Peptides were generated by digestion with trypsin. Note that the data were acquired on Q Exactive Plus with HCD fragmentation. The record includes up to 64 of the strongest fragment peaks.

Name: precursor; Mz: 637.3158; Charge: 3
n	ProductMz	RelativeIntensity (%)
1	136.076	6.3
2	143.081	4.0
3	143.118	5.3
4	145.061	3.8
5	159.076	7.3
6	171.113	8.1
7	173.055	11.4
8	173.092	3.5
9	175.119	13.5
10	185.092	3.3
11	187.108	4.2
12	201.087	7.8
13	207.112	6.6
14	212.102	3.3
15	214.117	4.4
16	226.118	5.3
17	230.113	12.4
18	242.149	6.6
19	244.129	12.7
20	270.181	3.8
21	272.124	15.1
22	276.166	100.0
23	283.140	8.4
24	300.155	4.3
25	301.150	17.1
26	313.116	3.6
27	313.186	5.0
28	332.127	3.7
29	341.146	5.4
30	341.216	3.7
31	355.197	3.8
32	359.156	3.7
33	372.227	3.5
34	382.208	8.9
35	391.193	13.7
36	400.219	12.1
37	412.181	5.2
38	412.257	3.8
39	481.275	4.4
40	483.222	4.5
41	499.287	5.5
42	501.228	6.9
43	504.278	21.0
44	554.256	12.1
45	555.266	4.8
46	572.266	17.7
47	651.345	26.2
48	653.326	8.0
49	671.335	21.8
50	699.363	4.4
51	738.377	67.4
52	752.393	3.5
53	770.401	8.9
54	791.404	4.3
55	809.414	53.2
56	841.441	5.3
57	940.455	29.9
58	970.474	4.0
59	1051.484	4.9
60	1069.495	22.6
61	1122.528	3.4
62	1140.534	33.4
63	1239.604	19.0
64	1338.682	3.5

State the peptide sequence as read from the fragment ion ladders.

Given a precursor m/z of 637.3158 and a charge of 3+, the neutral mass equals 1908.926 Da.

y ions: C-terminus first, starting mass water plus a proton (19.018):
y1 175.119: +156.101 = R
y2 276.166: +101.047 = T
y3 391.193: +115.027 = D
y4 504.278: +113.085 = L/I
y5 651.345: +147.067 = F
y6 738.377: +87.032 = S
y7 809.414: +71.037 = A
y8 940.455: +131.041 = M
y9 1069.495: +129.040 = E
y10 1140.534: +71.039 = A
y11 1239.604: +99.070 = V
y12 1338.682: +99.078 = V
How far from the last y ion to MH+? 571.25 = a gap that this step does not resolve

b ions: N-terminus first, starting mass one proton (1.007):
b2 173.055: +172.048 = a mass that would fit D + G
b3 272.124: +99.069 = V
b4 359.156: +87.032 = S
b6 501.228: +142.072 = tentatively A + A
b7 572.266: +71.038 = A
b8 671.335: +99.069 = V
b9 770.401: +99.066 = V
b10 841.441: +71.040 = A
b11 970.474: +129.033 = E

What the steps support is <gap 172.048>VS<gap 142.072>AVVAEMASFLDTR; they leave the rest open. Any L could be I.

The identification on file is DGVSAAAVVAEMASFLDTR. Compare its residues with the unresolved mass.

172.048 Da is DG, whose residues add up to 172.048.
142.072 Da is AA, whose residues add up to 142.074.
Calculated mass 1908.925 Da; observed 1908.926 Da.

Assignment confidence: 0.99
Peak assignments: 143.081: AA internal, 143.118: AV-CO internal, 145.061: a2, 159.076: SA internal, 171.113: AV internal, 173.055: b2, 173.092: AE-CO internal, 175.119: y1, 187.108: VS internal, 201.087: AE internal, 212.102: SAA-H2O internal, 214.117: AAA internal, 230.113: SAA internal, 242.149: AAV internal, 244.129: a3, 270.181: AVV internal, 272.124: b3, 276.166: y2, 300.155: VAE internal, 301.150: SAAA internal, 313.186: AAAV internal, 332.127: AEM internal, 341.146: b4-H2O, 341.216: AAVV internal, 359.156: b4, 391.193: y3, 412.181: b5-H2O, 483.222: b6-H2O, 501.228: b6, 504.278: y4, 554.256: b7-H2O, 572.266: b7, 651.345: y5, 653.326: b8-H2O, 671.335: b8, 738.377: y6, 752.393: b9-H2O, 770.401: b9, 791.404: y7-H2O, 809.414: y7, 841.441: b10, 940.455: y8, 970.474: b11, 1051.484: y9-H2O, 1069.495: y9, 1122.528: y10-H2O, 1140.534: y10, 1239.604: y11, 1338.682: y12